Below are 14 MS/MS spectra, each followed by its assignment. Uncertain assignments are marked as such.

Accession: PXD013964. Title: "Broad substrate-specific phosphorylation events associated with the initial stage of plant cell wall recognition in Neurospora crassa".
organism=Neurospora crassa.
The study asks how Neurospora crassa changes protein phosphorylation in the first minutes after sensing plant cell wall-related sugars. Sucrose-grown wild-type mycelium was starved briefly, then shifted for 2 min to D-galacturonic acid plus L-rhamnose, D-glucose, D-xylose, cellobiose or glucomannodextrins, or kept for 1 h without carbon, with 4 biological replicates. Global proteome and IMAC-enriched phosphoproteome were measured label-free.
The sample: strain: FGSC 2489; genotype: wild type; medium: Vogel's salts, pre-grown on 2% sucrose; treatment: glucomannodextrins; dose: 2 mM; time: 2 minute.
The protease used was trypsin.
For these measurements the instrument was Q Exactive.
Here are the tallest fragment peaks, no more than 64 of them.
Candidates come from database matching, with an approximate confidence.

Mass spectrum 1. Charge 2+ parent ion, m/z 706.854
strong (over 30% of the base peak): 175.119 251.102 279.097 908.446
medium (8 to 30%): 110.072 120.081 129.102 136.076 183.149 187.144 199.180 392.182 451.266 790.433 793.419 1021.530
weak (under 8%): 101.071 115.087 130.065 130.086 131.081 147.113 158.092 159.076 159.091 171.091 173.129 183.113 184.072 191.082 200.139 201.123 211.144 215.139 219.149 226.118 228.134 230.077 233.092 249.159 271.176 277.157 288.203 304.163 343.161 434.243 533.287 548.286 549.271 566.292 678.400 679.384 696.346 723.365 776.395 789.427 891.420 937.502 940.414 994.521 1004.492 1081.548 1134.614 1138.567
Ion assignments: 251.10 a2, 279.10 b2, 908.45 y7, 175.12 y1, 793.42 y6, 451.27 y3, 1021.53 y8, 136.08 immonium Y, 392.18 b3, 566.29 y4, 891.42 y7-NH3, 230.08 internal N(deam)N, 200.14 internal NI-CO, 343.16 internal LN(deam)N, 288.20 y2, 158.09 y1-NH3, 228.13 internal NI, 549.27 y4-NH3, 1134.61 y9, 271.18 y2-NH3, 548.29 y4-H2O, 434.24 y3-NH3, 776.40 y6-NH3
Possible identities:
1) DYILN(deam)NIDYLR	0.99
Formula: C64H97N15O21 | Bond coverage: 8 of 10 | Measured neutral mass: 1411.693 Da

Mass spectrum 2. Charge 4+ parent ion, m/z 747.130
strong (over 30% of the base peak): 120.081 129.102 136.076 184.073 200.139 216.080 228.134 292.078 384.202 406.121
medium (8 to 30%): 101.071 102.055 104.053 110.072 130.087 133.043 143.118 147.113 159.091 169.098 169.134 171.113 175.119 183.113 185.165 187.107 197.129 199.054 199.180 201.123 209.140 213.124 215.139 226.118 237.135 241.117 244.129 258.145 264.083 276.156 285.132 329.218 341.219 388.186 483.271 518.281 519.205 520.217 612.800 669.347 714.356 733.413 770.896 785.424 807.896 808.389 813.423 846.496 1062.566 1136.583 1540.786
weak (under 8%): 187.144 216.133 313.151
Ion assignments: 120.08 immonium F, 136.08 immonium Y, 129.10 y1-H2O, 228.13 internal GGI, 110.07 immonium H, 147.11 y1, 285.13 b5-NH3 2+, 258.15 internal SGI, 130.09 y1-NH3, 104.05 immonium M, 669.35 b12 2+, 807.90 b15 2+, 612.80 b11 2+, 187.14 y3 2+
Possible identities:
1) NMRPSFHSPLGLYGGIMYSGIDAFLLK via the M+1 peak	0.30
Measured neutral mass: 2984.491 Da (M+1 peak)

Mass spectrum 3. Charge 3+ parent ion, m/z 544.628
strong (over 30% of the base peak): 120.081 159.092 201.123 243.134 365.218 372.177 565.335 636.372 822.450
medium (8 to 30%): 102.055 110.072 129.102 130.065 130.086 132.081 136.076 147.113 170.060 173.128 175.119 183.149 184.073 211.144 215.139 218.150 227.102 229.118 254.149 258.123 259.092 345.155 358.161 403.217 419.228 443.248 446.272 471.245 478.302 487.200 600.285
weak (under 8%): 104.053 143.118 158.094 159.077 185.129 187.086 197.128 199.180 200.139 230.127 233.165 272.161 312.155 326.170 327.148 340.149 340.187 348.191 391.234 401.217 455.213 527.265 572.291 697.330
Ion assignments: none
Possible identities: none found
Measured neutral mass: 1630.862 Da

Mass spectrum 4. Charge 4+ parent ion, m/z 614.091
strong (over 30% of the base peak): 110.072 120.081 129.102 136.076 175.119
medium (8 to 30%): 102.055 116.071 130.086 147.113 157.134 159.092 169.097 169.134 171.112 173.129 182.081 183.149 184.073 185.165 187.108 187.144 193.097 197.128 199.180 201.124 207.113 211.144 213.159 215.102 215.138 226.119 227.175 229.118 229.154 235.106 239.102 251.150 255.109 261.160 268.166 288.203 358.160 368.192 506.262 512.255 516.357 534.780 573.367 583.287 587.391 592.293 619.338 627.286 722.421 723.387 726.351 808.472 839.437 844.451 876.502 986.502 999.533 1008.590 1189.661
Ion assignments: 110.07 immonium H, 175.12 y1, 215.10 b2, 187.11 a2, 573.37 y5, 358.16 b3
Possible identities:
1) VDE(me)PIKDILDGIHNGHIALLTR	0.15
2) VD(me)EPIKDILDGIHNGHIALLTR	0.10
3) VDEPIKDILDGIHNGHIALLTR(me)	0.05
Same sequence; the site is what is uncertain.
Measured neutral mass: 2452.335 Da

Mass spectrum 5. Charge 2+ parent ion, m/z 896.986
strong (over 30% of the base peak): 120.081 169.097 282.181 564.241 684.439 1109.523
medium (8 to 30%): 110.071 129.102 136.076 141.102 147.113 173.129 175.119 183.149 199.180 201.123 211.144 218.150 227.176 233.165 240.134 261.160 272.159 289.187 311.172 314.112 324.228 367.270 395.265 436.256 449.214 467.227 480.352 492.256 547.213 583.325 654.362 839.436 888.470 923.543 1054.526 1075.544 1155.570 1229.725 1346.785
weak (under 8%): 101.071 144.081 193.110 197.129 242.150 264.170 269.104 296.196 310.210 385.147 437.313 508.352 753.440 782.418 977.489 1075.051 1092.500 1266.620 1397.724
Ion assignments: 684.44 y6, 564.24 b4, 120.08 immonium F, 1109.52 b9, 1229.73 y11, 175.12 y1, 547.21 b4-NH3, 449.21 b3, 888.47 precursor-NH3 2+, 136.08 immonium Y, 296.20 internal PVV, 1092.50 b9-NH3
Possible identities:
1) RYEN(deam)GFILDPVVITR	0.50
Measured neutral mass: 1791.957 Da

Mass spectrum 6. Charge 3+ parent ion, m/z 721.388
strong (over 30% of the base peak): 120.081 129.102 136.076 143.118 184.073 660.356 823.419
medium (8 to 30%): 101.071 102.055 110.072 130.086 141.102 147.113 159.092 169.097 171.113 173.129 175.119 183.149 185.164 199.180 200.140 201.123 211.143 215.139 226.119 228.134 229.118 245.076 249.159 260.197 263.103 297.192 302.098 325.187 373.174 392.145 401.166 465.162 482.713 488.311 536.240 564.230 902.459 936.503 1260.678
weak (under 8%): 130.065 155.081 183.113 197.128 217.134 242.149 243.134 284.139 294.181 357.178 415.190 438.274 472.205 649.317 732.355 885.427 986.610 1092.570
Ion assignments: none
Possible identities: unassigned
Measured neutral mass: 2161.142 Da

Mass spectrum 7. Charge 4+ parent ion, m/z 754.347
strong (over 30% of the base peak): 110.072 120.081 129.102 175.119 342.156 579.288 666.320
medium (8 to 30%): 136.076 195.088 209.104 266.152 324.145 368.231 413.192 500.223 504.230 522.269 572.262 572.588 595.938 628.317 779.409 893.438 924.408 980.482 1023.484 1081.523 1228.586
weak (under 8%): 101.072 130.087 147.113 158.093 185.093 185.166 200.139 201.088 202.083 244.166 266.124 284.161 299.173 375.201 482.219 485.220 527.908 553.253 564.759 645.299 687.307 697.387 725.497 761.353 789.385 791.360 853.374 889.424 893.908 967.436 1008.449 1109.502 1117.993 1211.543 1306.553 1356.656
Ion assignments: 666.32 y6, 110.07 immonium H, 579.29 y5, 120.08 immonium F, 342.16 b3, 175.12 y1, 779.41 y7, 980.48 y9, 893.44 y8, 413.19 b4, 595.94 b18 3+, 1081.52 y10, 500.22 b5, 1228.59 y11, 522.27 y4, 628.32 b6, 572.26 b17 3+, 195.09 internal GH, 209.10 internal HA, 324.15 b3-H2O, 375.20 y3, 1356.66 y13, 1117.99 b22 2+, 185.09 internal PS, 202.08 internal SN, 266.12 internal GHA, 482.22 b5-H2O, 1109.50 b22-NH3 2+, 553.25 b16 3+, 1211.54 b12-H2O, 201.09 internal AE, 1008.45 b20-H2O 2+, 564.76 b11 2+, 158.09 y1-NH3
Possible identities:
1) FGHASKPSNSDTGFSHGAFTSNISGFAER via the M+1 peak	0.80
2) FGHASKPSN(deam)SDTGFSHGAFTSNISGFAER	0.15
The 1 Da shift has two readings: isotope or deamidation.
Measured neutral mass: 3013.359 Da (M+1 peak)

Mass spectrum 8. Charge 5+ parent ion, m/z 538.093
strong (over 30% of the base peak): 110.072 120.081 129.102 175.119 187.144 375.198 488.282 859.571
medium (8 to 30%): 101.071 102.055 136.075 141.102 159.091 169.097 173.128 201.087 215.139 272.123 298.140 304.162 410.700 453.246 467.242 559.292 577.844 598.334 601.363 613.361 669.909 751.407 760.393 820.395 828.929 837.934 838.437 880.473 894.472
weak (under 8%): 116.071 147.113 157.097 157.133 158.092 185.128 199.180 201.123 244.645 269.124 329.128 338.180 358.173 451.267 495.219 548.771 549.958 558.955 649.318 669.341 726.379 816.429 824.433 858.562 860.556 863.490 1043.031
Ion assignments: 375.20 y3, 488.28 y4, 175.12 y1, 110.07 immonium H, 129.10 a2, 298.14 internal PAE, 102.06 immonium E, 304.16 y2, 894.47 b16 2+, 136.08 immonium Y, 838.44 b15 2+ isotope, 820.40 b8, 169.10 internal PA, 601.36 y5, 410.70 b8 2+, 467.24 b9 2+, 201.09 internal AE, 141.10 internal PA-CO, 828.93 b15-H2O 2+, 173.13 internal LS-CO, 760.39 b14-H2O 2+, 837.93 b15 2+, 559.29 b15 3+ isotope, 101.07 immonium Q, 548.77 b10 2+, 558.96 b15 3+, 158.09 y1-NH3, 157.13 internal LA-CO, 358.17 y3-NH3, 1043.03 b19 2+, 157.10 b2, 669.34 b12 2+, 338.18 internal LSH, 244.65 y4 2+, 451.27 internal LSHL, 185.13 internal LA, 201.12 internal LS
Possible identities:
1) GVGPEKDHIYLQLSHLPAEILAER via the M+1 peak	0.99
Formula: C121H193N33O36 | Bond coverage: 12 of 23 | Measured neutral mass: 2685.429 Da (M+1 peak)

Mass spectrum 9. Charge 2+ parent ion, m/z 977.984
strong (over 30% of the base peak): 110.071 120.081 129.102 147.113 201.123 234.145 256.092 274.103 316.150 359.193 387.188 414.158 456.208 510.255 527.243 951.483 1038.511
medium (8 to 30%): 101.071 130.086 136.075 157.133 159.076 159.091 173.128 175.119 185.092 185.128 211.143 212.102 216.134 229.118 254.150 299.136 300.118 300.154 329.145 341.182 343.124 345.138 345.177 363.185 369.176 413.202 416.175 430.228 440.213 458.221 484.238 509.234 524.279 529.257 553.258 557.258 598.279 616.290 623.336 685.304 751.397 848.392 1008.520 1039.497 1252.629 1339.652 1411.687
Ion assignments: 274.10 b3, 510.26 y4, 1038.51 y9, 234.15 y2, 256.09 b3-H2O, 129.10 y1-H2O, 387.19 b4, 527.24 b6-H2O, 147.11 y1, 951.48 y8, 316.15 internal SDL, 359.19 a4, 120.08 immonium F, 201.12 internal IS, 458.22 b5, 345.18 y3-H2O, 300.15 internal DLA, 623.34 y5, 159.08 b2, 598.28 b7-H2O, 101.07 immonium Q, 229.12 internal DL, 185.13 internal LA, 616.29 b7, 440.21 b5-H2O, 416.18 internal SGE(me)Q, 130.09 y1-NH3, 369.18 b4-H2O, 329.15 internal GE(me)Q, 751.40 y6, 430.23 a5, 363.19 y3, 1339.65 y12, 1252.63 y11, 216.13 y2-H2O, 685.30 b8-H2O, 157.13 internal LA-CO, 173.13 internal IS-CO
Possible identities:
1) ASDLASASTISGE(me)QIFESK	0.90
Formula: C83H135N21O33 | Bond coverage: 14 of 18 | Measured neutral mass: 1953.953 Da

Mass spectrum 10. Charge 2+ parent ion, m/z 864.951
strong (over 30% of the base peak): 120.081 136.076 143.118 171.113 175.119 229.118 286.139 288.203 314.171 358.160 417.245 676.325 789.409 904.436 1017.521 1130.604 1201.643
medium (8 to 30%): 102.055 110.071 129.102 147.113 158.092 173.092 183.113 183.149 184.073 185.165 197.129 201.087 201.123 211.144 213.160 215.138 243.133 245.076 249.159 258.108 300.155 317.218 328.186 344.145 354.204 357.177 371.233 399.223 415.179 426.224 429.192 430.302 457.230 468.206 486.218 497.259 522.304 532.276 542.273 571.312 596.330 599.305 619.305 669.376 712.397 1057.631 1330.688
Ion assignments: none
Possible identities: unidentified
Measured neutral mass: 1727.887 Da

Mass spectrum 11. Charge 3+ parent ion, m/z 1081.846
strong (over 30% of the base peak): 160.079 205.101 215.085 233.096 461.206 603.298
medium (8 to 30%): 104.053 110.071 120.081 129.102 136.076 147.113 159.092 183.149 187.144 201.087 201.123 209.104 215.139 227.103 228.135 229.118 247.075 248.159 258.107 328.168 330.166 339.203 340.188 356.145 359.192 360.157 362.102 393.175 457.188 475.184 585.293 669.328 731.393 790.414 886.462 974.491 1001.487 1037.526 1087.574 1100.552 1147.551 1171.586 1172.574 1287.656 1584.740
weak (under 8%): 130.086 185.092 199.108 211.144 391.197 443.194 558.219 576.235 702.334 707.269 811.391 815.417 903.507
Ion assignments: 603.30 y5, 233.10 b2, 215.09 b2-H2O, 205.10 a2, 461.21 b4, 136.08 immonium Y, 104.05 immonium M, 330.17 internal TLD, 731.39 y6, 974.49 y8, 328.17 b3-H2O, 129.10 y1-H2O, 362.10 internal DMD, 475.18 internal LDMD, 247.08 internal DM, 229.12 internal LD, 187.14 internal TL-CO, 201.12 internal SL, 356.15 internal PEE, 227.10 internal PE, 585.29 y5-H2O, 215.14 internal TL, 248.16 y2, 147.11 y1, 359.19 y3-H2O, 110.07 immonium H, 1087.57 y9, 159.09 immonium W, 1147.55 y19 2+, 228.14 internal LN, 1037.53 y17 2+, 360.16 internal LDM, 707.27 b6, 391.20 internal YLN, 443.19 b4-H2O, 199.11 internal PE-CO, 130.09 y1-NH3
Possible identities:
1) MTLDMDLEGYLNYVC(cam)HSLLGWKPEETK via the M+1 peak	0.90
Formula: C144H220N34O45S3 | Bond coverage: 11 of 26 | Measured neutral mass: 3242.516 Da (M+1 peak)

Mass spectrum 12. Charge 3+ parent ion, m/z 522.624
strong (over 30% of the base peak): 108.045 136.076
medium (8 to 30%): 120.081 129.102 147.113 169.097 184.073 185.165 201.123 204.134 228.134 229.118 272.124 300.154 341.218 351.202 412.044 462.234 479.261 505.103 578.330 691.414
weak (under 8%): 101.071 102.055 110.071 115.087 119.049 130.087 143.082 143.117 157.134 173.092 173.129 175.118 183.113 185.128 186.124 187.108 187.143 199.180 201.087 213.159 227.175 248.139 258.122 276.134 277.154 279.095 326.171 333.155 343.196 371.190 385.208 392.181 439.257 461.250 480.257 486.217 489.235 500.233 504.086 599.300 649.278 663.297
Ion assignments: none
Possible identities: not identified
Measured neutral mass: 1564.850 Da

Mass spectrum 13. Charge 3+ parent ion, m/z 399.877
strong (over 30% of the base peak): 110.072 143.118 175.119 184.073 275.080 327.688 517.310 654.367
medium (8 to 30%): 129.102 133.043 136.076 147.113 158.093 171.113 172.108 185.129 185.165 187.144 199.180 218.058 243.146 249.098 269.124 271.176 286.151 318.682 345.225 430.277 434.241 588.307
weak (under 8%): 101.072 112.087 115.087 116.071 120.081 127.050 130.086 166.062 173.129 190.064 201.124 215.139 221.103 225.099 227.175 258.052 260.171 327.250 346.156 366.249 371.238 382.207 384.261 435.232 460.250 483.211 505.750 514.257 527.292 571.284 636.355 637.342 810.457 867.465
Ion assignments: 143.12 a2, 110.07 immonium H, 517.31 y5, 654.37 y6, 275.08 internal C(cam)GG, 327.69 y6 2+, 133.04 immonium C(cam), 430.28 y4, 318.68 y6-H2O 2+, 218.06 internal C(cam)G, 172.11 y1-NH3, 171.11 b2, 434.24 y9 2+, 243.15 y2-NH3, 185.13 internal LA, 514.26 y10 2+, 225.10 internal HS, 636.36 y6-H2O, 260.17 y2, 637.34 y6-NH3, 810.46 y8, 190.06 internal C(cam)G-CO, 505.75 y10-NH3 2+
Possible identities:
1) GLC(cam)GGVHSGLAR(me)	0.35
Measured neutral mass: 1196.609 Da

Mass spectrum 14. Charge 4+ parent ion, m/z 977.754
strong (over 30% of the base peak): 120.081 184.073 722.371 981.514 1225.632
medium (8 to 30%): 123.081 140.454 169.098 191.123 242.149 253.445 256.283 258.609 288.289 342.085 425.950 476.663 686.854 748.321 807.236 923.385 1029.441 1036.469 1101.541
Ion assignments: 120.08 immonium F, 981.51 b10, 1225.63 b12, 923.39 y7, 1036.47 y8, 242.15 internal AGL
Possible identities:
1) FPAPVLGPMAPFFAAGLVIAYGINSLQGALMQSDEWK via the M+1 peak	0.50
2) FPAPVLGPMAPFFAAGLVIAYGIN(deam)SLQGALMQSDEWK	0.10
The 1 Da shift has two readings: isotope or deamidation.
Measured neutral mass: 3906.987 Da (M+1 peak)